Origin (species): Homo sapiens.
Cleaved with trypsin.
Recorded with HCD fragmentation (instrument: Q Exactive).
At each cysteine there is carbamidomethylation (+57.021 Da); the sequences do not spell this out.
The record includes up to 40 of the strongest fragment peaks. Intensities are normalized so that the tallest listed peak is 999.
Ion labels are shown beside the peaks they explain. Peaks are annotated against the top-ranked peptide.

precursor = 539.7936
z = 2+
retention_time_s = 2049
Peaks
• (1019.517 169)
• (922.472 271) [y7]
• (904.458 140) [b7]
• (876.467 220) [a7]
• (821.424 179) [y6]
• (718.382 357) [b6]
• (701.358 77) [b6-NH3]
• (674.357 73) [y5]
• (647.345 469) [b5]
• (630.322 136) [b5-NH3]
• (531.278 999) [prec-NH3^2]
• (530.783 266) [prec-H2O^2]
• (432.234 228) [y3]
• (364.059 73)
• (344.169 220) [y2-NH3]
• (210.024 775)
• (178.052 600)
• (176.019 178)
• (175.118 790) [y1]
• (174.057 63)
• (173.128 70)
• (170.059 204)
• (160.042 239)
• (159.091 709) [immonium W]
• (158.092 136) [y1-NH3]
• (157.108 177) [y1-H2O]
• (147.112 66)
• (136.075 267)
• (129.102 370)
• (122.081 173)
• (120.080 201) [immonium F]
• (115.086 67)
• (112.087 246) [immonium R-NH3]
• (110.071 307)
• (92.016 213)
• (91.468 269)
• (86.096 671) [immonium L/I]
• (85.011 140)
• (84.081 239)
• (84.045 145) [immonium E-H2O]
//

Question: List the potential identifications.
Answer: RTFLEAWR [99%]

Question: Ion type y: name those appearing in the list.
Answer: y1, y3, y5, y6 and y7.

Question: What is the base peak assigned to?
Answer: m/z 531.278 is identified as prec-NH3^2, representing the whole peptide after loss of ammonia.

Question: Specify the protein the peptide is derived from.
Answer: Endosialin (CD248, Q9HCU0), residues 42 to 49.

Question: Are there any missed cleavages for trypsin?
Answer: 1 (after R1).